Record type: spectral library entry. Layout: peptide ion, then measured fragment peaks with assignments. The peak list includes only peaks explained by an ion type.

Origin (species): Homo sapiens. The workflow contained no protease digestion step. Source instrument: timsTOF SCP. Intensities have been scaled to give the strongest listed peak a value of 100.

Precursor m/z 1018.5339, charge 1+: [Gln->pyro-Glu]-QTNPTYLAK
218.15	2	y2
327.14	3	b3
331.24	6	y3
344.17	4	int(PTY-H2O)
345.16	2	int(PTY-H2O) isotope
348.19	2	int(YLA)
362.18	2	int(PTY)
396.19	4	a4
424.19	5	b4
475.26	8	int(PTYL)
494.30	14	y4
497.24	12	a5
507.22	100	b5-H2O
525.23	65	b5
546.29	2	int(PTYLA)
595.34	1	y5
660.30	7	a6
670.28	68	b6-H2O
674.40	2	y6-H2O
688.30	17	b6
692.40	29	y6
789.41	2	y7-NH3
801.38	16	b7
806.45	3	y7
1000.52	2	precursor-H2O
Estimated probability: 99%

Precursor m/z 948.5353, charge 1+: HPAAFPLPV
215.14	3	y2
235.12	7	b2
290.15	6	int(AAF)
306.16	3	b3
377.20	11	b4
387.21	9	int(PAAF)
425.28	23	y4
496.27	17	a5
506.26	14	b5-H2O
524.26	56	b5
572.35	4	y5
706.40	7	a7
714.42	9	y7
716.39	13	b7-H2O
734.40	40	b7
811.48	46	y8
831.46	12	b8
930.52	100	precursor-H2O
Estimated probability: 99%

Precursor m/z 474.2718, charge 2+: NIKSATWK
333.20	1	y2
465.26	2	precursor-H2O^2+
574.30	2	y5-H2O
592.31	8	y5
598.33	1	b6-NH3
615.35	2	b6
702.39	2	y6-H2O
720.41	20	y6
801.42	2	b7
833.49	3	y7
947.54	100	precursor
Estimated probability: 95%

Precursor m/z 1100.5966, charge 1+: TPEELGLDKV
286.14	8	int(GLD)
356.14	13	int(PEE)
429.20	14	a4
457.19	15	b4
469.23	8	int(PEEL)
531.32	55	y5
542.28	13	a5
552.27	8	b5-H2O
570.28	65	b5
609.28	9	b6-H2O
626.38	8	y6-H2O
627.29	65	b6
644.40	80	y6
712.39	11	a7
722.37	22	b7-H2O
740.39	100	b7
773.44	40	y7
855.42	76	b8
902.49	20	y8
983.51	42	b9
1082.60	29	precursor-H2O
Estimated probability: 99%

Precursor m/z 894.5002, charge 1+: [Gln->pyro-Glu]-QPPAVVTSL
268.17	1	int(PAV)
306.15	8	b3
320.18	3	y3
349.19	5	a4
367.24	5	int(PAVV)
377.18	26	b4
401.24	3	y4-H2O
419.26	2	y4
448.26	32	a5
468.28	1	int(PAVVT)
476.25	100	b5
547.33	10	a6
575.32	36	b6
658.36	9	b7-H2O
676.37	22	b7
677.36	1	b7 isotope
686.41	4	y7
745.39	9	b8-H2O
Estimated probability: 98%